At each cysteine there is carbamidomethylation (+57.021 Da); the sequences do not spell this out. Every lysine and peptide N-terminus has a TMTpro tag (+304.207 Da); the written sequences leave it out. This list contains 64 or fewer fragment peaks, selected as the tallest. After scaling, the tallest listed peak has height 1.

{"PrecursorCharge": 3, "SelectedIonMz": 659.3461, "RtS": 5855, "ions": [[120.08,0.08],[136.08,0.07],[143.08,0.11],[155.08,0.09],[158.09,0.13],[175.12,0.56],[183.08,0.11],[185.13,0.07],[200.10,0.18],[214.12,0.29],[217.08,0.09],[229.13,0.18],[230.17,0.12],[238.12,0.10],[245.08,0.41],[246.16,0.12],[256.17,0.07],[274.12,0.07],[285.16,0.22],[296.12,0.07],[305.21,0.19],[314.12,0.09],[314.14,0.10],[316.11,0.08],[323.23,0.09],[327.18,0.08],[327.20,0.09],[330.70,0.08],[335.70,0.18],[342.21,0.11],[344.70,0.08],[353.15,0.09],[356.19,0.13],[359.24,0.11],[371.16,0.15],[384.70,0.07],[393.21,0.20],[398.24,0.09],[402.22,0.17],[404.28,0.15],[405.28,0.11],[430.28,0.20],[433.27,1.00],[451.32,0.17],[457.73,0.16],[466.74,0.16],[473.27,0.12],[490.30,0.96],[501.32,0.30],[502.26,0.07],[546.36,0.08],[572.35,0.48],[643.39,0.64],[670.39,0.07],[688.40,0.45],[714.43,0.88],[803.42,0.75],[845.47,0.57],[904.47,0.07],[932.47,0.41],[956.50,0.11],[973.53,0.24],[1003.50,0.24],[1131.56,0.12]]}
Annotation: y1 +R (175.12), y2 +A (246.16), y3 +L (359.24), y4 +A (430.28), y5 +A (501.32), y6 +A (572.35), y7 +A (643.39), y8 +A (714.43), y9 +M (845.47), y10 +Q (973.53), b1 +Q (433.27), b2 +G (490.30), b4 +PT (688.40), b5 +D (803.42), b6 +E (932.47), b7 +A (1003.50), b8 +Q (1131.56), y1-NH3 (158.09), y2-NH3 (229.13), y3-NH3 (342.21), y10-NH3 (956.50), b2-NH3 (473.27), b4-H2O (670.39), a1 (405.28), a6 (904.47), internal AA (143.08), internal GP (155.08), internal AL (185.13), internal AQ (200.10), internal AAA (214.12), internal TD (217.08), internal DE (245.08), internal AAL (256.17), internal MAA (274.12), internal AAAA (285.16), internal PTD-H2O (296.12), internal PTD (314.14), internal DEA (316.11), internal AAAL (327.20), internal GPTD (371.16), tag ion (305.21)
First choice: QGPTDEAQMAAAAALAR
Match confidence: 0.99
Mods: only the fixed ones; Calculated mass: 1975.0118 Da; Explained intensity: 81%; Bonds covered: 15 of 16; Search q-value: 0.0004; Observed mass: 1975.016 Da; Residues the ladder does not order: P3-T4

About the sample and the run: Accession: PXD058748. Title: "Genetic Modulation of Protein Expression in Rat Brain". Organism: Rattus norvegicus. Sample details: material: whole brain. Cleavage enzyme: trypsin. Instrument: Orbitrap Fusion, HCD.